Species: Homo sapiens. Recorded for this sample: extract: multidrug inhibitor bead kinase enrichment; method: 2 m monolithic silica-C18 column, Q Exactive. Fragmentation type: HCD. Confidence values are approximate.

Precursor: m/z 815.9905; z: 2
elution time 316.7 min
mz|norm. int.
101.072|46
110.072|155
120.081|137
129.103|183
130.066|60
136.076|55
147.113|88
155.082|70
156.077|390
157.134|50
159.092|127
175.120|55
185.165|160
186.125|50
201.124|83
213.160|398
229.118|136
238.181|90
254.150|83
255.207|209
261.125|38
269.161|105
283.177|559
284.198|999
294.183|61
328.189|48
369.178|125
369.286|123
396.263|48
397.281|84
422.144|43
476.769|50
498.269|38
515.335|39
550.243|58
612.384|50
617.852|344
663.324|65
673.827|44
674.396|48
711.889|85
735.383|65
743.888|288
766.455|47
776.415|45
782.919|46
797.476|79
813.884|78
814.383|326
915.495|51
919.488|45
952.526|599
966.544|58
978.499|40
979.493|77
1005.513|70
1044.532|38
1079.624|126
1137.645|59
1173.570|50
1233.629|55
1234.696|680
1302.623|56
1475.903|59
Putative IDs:
* VLALPGKPPFLTQLH [99%]
Mods: none
Elemental formula: C79H127N19O18
Calculated monoisotopic mass: 1629.9606 Da
Explained intensity: 60%
Protein match: Protein kinase C beta type (PRKCB, P05771)
Protein positions: 393-407
Organism: Homo sapiens
Precursor neutral mass: 1629.966 Da
Matched peaks: 101.07 is imm Q; 110.07 is imm H; 120.08 is imm F; 155.08 is internal PG; 156.08 is y(1); 185.17 is a(2); 186.13 is internal GK; 213.16 is b(2); 269.16 is y(2); 283.18 is internal PGK; 284.20 is b(3); 369.29 is a(4); 396.26 is internal LPGK; 397.28 is b(4); 476.77 is y(8) 2+; 498.27 is y(4); 617.85 is y(11) 2+; 674.40 is y(12) 2+; 766.46 is y(14) 2+; 952.53 is y(8); 1137.65 is y(10); 1234.70 is y(11); 1475.90 is b(14)